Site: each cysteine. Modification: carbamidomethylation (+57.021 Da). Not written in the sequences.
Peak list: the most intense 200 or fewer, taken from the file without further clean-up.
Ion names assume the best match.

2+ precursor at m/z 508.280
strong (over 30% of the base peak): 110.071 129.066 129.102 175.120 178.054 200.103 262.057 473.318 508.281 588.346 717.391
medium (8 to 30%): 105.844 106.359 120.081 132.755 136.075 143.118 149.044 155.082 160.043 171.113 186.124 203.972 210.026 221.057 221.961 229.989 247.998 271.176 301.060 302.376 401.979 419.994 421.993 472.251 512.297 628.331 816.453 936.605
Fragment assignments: y4 at 473.318 | y5 +D at 588.346 | y6 +E at 717.391 | y7 +V at 816.453 | b2 +AQ at 200.103 | y1-H2O at 129.102 | a3 at 271.176 | precursor++ at 508.281
Proposed peptide: AQVEDVRAK
How sure: confident, 98%
Modifications: none
Elemental formula: C42H74N14O15
Intensity explained: 36%
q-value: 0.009
Measured neutral mass: 1014.545 Da
Order not fixed by the main ion series: A1-Q2, V6-K9

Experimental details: The digest was prepared with trypsin. Acquisition instrument: Orbitrap Fusion. Processing: isotope clusters collapsed and converted to charge 1; other peaks left as measured.